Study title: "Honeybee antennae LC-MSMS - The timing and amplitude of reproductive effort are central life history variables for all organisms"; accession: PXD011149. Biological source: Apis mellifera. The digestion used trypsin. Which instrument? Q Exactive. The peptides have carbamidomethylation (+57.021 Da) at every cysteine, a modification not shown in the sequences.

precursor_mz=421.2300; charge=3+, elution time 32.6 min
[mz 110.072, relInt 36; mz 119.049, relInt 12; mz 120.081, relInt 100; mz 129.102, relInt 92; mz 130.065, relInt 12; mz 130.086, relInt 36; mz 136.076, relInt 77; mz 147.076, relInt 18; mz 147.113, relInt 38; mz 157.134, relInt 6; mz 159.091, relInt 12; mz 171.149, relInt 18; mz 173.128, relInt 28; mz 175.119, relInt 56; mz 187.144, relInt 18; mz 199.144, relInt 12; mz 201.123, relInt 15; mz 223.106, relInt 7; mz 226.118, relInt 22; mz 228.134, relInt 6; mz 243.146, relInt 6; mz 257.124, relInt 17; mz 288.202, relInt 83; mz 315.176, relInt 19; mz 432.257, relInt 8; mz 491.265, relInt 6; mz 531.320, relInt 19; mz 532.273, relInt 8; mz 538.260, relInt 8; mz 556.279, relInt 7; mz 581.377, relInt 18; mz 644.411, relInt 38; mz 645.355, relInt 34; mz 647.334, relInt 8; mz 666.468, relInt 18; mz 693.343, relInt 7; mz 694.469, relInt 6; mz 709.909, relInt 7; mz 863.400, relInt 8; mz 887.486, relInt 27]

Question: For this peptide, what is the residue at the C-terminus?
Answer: R = arginine.

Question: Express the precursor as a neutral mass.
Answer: Computed: 1260.668 Da. Method: (m/z − 1.00728) × 3.

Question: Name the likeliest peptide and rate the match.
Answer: SSSINKLEDLR
P(correct): 99%

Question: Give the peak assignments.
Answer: a2+ = 147.076, y1+ = 175.119, y2+ = 288.202, y4+ = 532.273, y5+ = 645.355, y7+ = 887.486